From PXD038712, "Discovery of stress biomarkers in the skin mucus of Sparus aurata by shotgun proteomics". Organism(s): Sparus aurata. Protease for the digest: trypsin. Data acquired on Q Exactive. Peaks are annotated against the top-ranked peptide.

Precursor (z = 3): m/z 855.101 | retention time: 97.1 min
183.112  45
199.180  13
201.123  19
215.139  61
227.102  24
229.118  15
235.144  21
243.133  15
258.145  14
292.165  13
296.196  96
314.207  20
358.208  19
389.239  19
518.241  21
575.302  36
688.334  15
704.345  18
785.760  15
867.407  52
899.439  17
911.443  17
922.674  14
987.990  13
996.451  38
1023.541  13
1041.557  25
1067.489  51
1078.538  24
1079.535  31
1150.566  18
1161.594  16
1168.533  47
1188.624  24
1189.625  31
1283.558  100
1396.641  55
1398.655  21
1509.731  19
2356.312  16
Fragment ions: 1078.538 = y10 | 688.334 = y13²⁺ | 243.133 = b2 | 1041.557 = b9 | 1188.624 = b10 | 987.990 = y18-NH3²⁺ | 1023.541 = b9-H2O | 215.139 = a2 | 1079.535 = y10+i | 1189.625 = b10+i
Best candidate: ELSELLRAEFPEAGSTSKNELDK
Assignment confidence: 60%
Other candidates: n/a
Precursor neutral mass: 2562.281 Da